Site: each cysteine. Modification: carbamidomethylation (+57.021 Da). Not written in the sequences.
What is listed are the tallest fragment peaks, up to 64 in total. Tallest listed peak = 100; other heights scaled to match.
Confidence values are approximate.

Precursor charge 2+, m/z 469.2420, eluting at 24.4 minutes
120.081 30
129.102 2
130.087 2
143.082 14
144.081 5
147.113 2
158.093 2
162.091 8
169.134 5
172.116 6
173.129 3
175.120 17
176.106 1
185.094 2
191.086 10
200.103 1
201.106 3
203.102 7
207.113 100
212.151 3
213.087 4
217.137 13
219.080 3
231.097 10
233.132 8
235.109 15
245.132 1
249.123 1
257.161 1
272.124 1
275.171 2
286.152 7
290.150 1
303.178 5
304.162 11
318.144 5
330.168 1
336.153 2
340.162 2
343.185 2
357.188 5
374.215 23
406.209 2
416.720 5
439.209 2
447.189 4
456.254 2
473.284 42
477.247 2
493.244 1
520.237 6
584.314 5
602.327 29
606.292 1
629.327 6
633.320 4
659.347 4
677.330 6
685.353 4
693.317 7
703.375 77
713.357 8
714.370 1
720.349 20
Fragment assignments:
175.120	y1 +R
303.178	y2 +Q
374.215	y3 +A
473.284	y4 +V
602.327	y5 +E
703.375	y6 +T
235.109	b2 +SF
336.153	b3 +T
158.093	y1-NH3
286.152	y2-NH3
357.188	y3-NH3
456.254	y4-NH3
584.314	y5-H2O
343.185	y6-H2O(2+)
416.720	y7-H2O(2+)
318.144	b3-H2O
447.189	b4-H2O
207.113	a2
200.103	internal AQ
203.102	internal TE-CO
213.087	internal TE-H2O
231.097	internal TE
249.123	internal FT
330.168	internal TEV
120.081	imm(F)
Possible peptides:
1. SFTEVAQR (near certain)
PTMs: none
Elemental formula: C40H64N12O14
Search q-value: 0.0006
From protein: Enoyl-[acyl-carrier-protein] reductase [NADH] (fabI-2, Q57A95)
Position in protein: 124-131
Measured neutral mass: 936.469 Da
Cleavage: one end was not made by the enzyme
Order not shown by the fragments: S1-F2

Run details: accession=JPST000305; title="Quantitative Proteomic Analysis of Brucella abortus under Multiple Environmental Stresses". This sample is of Brucella abortus origin. Recorded for this sample: strain: 104-M; material: cells. Digestion was done with trypsin. The instrument in this experiment was Q Exactive.